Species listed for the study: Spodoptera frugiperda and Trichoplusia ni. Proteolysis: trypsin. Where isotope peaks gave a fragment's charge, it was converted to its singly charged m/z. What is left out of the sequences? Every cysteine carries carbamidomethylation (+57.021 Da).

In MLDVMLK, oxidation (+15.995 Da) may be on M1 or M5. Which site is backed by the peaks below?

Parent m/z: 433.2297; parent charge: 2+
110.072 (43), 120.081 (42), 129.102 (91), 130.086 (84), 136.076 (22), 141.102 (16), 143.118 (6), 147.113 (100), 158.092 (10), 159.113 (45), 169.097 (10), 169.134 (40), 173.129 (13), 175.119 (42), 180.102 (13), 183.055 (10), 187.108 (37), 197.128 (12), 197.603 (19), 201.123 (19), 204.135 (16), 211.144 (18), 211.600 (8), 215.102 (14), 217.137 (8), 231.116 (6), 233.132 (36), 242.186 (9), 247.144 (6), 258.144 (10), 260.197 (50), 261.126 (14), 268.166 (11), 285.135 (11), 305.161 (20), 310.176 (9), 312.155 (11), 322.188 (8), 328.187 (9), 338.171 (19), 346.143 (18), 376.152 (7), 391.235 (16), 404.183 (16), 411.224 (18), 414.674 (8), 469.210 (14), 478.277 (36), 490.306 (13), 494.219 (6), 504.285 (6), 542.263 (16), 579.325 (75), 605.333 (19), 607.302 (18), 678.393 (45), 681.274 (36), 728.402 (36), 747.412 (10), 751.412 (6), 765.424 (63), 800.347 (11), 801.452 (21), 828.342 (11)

Ion(s) b2 at 261.126, y3 at 391.235 and y5 at 605.333: match for M1, no match for M5. Assigned site M1: M[Oxidation]LDVMLK.

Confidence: 99%
Annotated peaks: [(147.113, "y1 +K"), (260.197, "y2 +L"), (391.235, "y3 +M"), (490.306, "y4 +V"), (605.333, "y5 +D"), (261.126, "b2 +M[Oxidation]L"), (376.152, "b3 +D"), (129.102, "y1-H2O"), (130.086, "y1-NH3"), (242.186, "y2-H2O"), (197.128, "b2-CH4SO"), (312.155, "b3-CH4SO"), (411.224, "b4-CH4SO"), (542.263, "b5-CH4SO"), (233.132, "a2"), (328.187, "internal LDV"), (346.143, "internal DVM")]